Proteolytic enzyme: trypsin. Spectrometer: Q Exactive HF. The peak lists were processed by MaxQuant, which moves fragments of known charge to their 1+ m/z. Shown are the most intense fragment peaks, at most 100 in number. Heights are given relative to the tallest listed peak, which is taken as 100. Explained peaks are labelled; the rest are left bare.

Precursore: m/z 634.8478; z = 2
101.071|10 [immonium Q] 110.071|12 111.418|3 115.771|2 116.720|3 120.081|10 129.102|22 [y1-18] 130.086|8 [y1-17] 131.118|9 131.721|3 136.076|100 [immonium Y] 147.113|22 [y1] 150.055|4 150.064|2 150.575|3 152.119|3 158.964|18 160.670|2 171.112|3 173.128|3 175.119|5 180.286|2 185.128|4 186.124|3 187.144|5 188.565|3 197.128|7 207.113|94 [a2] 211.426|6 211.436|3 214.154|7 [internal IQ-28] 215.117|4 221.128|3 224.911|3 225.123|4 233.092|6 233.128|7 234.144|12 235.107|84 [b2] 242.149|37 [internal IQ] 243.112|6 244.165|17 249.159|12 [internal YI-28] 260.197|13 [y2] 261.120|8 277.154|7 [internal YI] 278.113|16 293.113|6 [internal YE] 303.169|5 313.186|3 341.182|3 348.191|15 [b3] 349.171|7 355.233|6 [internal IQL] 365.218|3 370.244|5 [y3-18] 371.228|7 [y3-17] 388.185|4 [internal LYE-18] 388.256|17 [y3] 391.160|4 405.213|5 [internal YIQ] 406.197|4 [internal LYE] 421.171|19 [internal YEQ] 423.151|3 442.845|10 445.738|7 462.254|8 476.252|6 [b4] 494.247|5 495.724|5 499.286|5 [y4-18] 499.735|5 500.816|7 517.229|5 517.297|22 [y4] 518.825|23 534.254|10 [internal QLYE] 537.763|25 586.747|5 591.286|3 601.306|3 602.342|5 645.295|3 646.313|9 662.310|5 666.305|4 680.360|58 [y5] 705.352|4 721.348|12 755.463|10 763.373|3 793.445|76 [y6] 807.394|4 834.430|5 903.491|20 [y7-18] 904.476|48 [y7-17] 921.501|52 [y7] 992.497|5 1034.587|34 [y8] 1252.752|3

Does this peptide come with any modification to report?
Negative.

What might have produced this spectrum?
AYIQLYEQIK - almost certain, 99%